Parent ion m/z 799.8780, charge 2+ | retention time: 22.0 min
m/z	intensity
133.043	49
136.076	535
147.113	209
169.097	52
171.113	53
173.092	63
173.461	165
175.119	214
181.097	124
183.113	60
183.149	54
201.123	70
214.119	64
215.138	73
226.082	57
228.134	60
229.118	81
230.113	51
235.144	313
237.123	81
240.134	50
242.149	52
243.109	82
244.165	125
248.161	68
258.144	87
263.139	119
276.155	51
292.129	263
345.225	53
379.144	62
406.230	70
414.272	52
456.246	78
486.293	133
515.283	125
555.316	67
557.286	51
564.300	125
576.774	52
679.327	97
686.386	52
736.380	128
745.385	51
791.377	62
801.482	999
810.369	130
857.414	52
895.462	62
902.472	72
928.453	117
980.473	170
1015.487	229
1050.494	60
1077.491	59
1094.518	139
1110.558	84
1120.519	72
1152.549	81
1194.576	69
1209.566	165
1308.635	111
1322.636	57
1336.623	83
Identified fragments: Imm-Y (136.08); y1 (147.11); a2 (235.14); y2 (248.16); b2 (263.14); y4 (406.23); y6 (564.30); y7 (679.33); y8 (810.37); y10 (980.47); y11-17 (1077.49); y11 (1094.52); y13 (1336.62)
Possible identities: {"YVNQNGLMDGTSATK": "99%"}
Mods: none | Molecular formula: C66H107N19O25S | Precursor error: +0.5 ppm | Share of listed intensity explained: 29% | Bond coverage: 9 of 14

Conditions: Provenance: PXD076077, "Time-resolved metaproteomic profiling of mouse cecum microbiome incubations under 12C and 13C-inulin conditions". Enzyme: trypsin. Peptides were fragmented with HCD and the spectra were recorded on Orbitrap Fusion.